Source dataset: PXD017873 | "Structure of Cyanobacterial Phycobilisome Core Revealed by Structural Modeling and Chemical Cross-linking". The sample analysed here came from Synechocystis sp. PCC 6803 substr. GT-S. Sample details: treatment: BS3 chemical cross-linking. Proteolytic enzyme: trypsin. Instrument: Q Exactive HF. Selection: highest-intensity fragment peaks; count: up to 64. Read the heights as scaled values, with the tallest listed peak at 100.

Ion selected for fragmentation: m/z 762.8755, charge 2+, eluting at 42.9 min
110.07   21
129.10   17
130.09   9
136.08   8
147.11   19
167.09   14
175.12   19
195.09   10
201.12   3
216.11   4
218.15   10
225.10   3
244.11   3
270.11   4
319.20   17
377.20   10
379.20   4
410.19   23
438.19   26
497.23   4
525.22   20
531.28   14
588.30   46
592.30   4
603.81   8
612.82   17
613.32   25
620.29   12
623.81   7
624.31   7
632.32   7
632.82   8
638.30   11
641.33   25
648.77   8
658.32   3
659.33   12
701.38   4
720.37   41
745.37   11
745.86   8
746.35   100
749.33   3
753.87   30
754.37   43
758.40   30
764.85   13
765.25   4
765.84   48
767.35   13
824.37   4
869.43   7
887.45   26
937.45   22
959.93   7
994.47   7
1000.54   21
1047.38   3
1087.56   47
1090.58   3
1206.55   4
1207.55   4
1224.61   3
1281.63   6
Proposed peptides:
1) GWGHSIEGIGPDTAK 99%
PTMs: none
Formula: C67H101N19O22
Calculated monoisotopic mass: 1523.7369 Da
Mass error: -0.3 ppm
Bonds covered: 12 of 14
Protein match: Sll1358 protein (sll1358, P73510)
Residues: 144-158
Species: Synechocystis sp.
Residues whose order the peaks leave open: G1-W2, P11-D12
Fragment matches:
110.07 → Imm-H
129.10 → y1-H2O
130.09 → y1-NH3
147.11 → y1
167.09 → internal-GH-CO
195.09 → internal-GH
201.12 → y2-NH3
216.11 → a2
218.15 → y2
225.10 → internal-HS
244.11 → b2
270.11 → internal-GPD
319.20 → y3
410.19 → a4
438.19 → b4
525.22 → b5
531.28 → y5
588.30 → y6
603.81 → y12-H2O 2+
612.82 → y12 2+
613.32 → y12 2+ isotope
620.29 → b6-H2O
632.32 → y13-H2O 2+
632.82 → y13-H2O 2+ isotope
638.30 → b6
641.33 → y13 2+
701.38 → y7
749.33 → b7-H2O
753.87 → precursor-H2O 2+
754.37 → precursor-NH3 2+
758.40 → y8
767.35 → b7
824.37 → b8
869.43 → y9-H2O
887.45 → y9
937.45 → b9
994.47 → b10
1000.54 → y10
1087.56 → y11
1206.55 → b12
1207.55 → b12 isotope
1224.61 → y12
1281.63 → y13